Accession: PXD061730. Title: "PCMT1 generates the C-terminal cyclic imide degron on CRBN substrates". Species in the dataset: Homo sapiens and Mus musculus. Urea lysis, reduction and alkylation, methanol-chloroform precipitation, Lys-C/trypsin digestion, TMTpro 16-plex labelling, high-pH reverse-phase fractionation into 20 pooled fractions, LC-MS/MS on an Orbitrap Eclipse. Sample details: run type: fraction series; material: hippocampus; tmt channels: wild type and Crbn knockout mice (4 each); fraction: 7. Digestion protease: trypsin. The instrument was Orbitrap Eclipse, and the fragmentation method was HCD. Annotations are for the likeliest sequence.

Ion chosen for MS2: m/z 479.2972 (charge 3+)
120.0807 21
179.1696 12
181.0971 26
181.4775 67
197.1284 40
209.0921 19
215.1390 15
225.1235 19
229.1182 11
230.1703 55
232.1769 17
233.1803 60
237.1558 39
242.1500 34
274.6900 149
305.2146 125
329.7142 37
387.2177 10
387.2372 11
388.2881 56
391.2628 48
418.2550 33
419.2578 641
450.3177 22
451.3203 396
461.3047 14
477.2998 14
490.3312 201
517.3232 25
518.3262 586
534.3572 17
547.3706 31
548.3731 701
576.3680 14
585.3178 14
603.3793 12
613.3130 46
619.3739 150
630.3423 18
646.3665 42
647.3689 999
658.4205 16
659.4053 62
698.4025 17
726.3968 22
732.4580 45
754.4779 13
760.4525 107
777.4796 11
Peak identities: 647.3689: b3, 548.3731: y2, 419.2578: b1, 518.3262: b2, 451.3203: y1, 490.3312: a2, 619.3739: a3, 274.6900: y2²⁺, 305.2146: whole tag, 760.4525: b4, 659.4053: y3-NH3, 391.2628: a1, 732.4580: a4, 242.1500: LQ internal, 630.3423: b3-NH3, 658.4205: y3-H2O, 229.1182: VE internal
Interpretation: [+304.2071]-NVELQPK[+304.2071]
Conf.: almost certain
Mods: a TMTpro tag on the N-terminus and a TMTpro tag on K7 | Mass error: +0.4 ppm | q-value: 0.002